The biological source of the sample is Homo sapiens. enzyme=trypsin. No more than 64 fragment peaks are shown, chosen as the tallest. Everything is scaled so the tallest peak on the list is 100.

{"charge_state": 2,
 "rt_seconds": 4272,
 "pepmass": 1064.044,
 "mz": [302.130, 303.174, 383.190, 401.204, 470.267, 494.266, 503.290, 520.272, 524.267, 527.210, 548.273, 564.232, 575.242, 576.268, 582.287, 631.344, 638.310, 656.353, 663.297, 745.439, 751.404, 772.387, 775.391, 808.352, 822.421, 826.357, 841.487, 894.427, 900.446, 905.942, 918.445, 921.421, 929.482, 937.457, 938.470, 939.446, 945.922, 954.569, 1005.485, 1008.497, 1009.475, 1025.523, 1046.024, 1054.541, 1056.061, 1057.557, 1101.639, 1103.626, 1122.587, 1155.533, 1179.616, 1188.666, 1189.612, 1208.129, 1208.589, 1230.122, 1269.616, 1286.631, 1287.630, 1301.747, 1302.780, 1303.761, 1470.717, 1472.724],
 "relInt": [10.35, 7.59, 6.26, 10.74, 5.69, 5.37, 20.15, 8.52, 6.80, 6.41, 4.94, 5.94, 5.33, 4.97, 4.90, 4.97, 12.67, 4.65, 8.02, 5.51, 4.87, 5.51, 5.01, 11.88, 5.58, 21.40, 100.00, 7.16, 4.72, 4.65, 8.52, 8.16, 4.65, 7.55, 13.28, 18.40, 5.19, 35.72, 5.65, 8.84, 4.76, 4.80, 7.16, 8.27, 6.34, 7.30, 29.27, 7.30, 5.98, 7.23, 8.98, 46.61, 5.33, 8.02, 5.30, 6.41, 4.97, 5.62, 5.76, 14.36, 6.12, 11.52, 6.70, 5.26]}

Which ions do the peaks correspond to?
y2	303.174
b4-H2O	383.190
b4	401.204
y4	503.290
a5	520.272
b5	548.273
y5	631.344
b6	663.297
b7-H2O	808.352
b7	826.357
y7	841.487
b8-H2O	921.421
b8	939.446
y8	954.569
y9	1101.639
b10-H2O	1155.533
y10	1188.666
b11	1286.631
b11 iso1	1287.630
y11	1301.747

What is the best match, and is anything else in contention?
1) VTEAFDYLSFLPLQTVQR: 0.90

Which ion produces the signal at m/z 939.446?
Assignment for m/z 939.446: b8, i.e. the first 8 residues (VTEAFDYL), charge 1+.

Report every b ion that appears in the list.
b4, b5, b6, b7, b8 and b11.